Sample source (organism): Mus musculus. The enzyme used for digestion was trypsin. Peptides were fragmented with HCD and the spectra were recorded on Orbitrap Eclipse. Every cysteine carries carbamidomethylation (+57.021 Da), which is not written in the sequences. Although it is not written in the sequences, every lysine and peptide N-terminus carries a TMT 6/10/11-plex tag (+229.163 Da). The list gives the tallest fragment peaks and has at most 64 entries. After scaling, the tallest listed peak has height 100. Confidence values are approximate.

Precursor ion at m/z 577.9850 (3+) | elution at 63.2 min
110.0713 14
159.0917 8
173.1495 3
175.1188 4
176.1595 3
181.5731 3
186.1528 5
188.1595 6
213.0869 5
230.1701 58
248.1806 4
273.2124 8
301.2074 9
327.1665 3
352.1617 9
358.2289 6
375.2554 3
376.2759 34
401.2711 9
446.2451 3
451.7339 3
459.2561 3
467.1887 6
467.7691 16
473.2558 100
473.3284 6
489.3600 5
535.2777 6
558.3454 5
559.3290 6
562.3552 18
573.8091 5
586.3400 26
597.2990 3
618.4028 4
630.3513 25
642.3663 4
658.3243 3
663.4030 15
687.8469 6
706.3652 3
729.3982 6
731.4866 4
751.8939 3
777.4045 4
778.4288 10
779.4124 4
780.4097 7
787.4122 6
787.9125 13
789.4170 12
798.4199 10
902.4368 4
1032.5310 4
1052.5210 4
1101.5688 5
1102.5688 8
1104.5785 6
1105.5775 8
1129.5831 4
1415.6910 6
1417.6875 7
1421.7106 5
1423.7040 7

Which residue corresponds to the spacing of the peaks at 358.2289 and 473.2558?
Difference 115.0269, in line with aspartate (D) (residue mass 115.0269).

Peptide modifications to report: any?
No, none.

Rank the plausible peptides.
AGDLPDRDTWK
Confidence in the match: almost certain, 99%
Next best: -

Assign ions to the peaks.
376.2759,y1
562.3552,y2
663.4030,y3
778.4288,y4
467.7691,y5++
573.8091,y7++
630.3513,y8++
301.2074,b1
358.2289,b2
473.2558,b3
586.3400,b4
798.4199,b6
535.2777,b8++
459.2561,y5-NH3++
1032.5310,y6-NH3
1129.5831,y7-NH3
780.4097,b6-H2O
1052.5210,b8-NH3
273.2124,a1
558.3454,a4
213.0869,int(PD)
159.0917,immonium W
230.1701,whole tag
Probable co-eluting peptide: ESLM[+15.9949]SHAIELK/3 at m/z 577.99, with b2 446.2451, y2 489.3600, b3 559.3290, y3 618.4028, b4 706.3652, y4 731.4866